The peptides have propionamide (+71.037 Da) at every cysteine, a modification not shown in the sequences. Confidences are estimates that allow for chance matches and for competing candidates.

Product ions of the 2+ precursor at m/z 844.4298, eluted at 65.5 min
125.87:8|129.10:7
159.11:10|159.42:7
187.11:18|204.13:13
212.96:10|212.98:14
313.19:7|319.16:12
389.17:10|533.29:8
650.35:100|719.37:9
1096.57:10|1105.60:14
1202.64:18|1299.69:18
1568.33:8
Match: VSSDPPATITWTLN[Deamidated]GK (confident)
PTMs: deamidation on N14
Monoisotopic mass: 1686.8465 Da
Mass error: -0.8 ppm
Cleavages seen: 8 of 15
Protein: Myosin light chain kinase, smooth muscle (MYLK, Q28824)
Location: 379-394
Observed mass: 1686.845 Da
Stretches of unproven order: V1-S2, S3-D4, A7-T10, T12-L13, G15-K16
Peaks accounted for:
650.35: y12(2+)
187.11: b2
1202.64: y11
1299.69: y12
1105.60: y10
204.13: y2
319.16: y3
159.11: a2
389.17: b4
719.37: y6
533.29: y5
129.10: y1-18

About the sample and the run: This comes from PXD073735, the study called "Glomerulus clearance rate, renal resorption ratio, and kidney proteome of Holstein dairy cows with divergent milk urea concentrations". The biological material was derived from Bos taurus. Digest: trypsin. Spectrometer: Q Exactive HF.